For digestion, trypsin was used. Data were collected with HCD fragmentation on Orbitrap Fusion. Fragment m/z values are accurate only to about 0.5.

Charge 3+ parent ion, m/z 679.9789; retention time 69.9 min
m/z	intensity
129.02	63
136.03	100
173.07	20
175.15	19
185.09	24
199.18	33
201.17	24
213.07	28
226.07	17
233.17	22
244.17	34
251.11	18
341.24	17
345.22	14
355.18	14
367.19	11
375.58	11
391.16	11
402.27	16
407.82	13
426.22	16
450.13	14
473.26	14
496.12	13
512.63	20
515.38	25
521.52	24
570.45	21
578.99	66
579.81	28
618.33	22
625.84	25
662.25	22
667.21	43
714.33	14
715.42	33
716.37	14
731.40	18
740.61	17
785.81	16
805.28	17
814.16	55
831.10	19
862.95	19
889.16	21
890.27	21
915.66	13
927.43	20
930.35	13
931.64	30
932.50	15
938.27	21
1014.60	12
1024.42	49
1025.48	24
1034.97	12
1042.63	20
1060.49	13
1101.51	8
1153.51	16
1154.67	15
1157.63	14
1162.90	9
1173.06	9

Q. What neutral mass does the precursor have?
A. 2036.915 Da; that is (m/z − 1.00728) times 3.

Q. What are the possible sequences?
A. YPDMYSKEPLFNCFQR
Reliability: 0.99

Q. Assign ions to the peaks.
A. 136.03 immonium Y, 175.15 y1, 407.82 y6²⁺, 450.13 y3, 512.63 y8²⁺, 625.84 y15³⁺, 667.21 y5, 785.81 b13-H2O²⁺, 814.16 y6, 927.43 y7, 938.27 y15²⁺, 1024.42 y8, 1025.48 y8 iso1, 1153.51 y9

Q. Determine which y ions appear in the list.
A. y1, y3, y5, y6, y7, y8, y9 and y15.

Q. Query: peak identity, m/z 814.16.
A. The peak at m/z 814.16 is the ion y6, which here means the last 6 residues (FNCFQR), charge 1+.

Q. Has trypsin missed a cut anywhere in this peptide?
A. 1 found, after K7.

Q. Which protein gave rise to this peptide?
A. Glutathione S-transferase 3, mitochondrial (XB5796436.L, A2VDB8), residues 45 to 60 (shared; other genes: 1).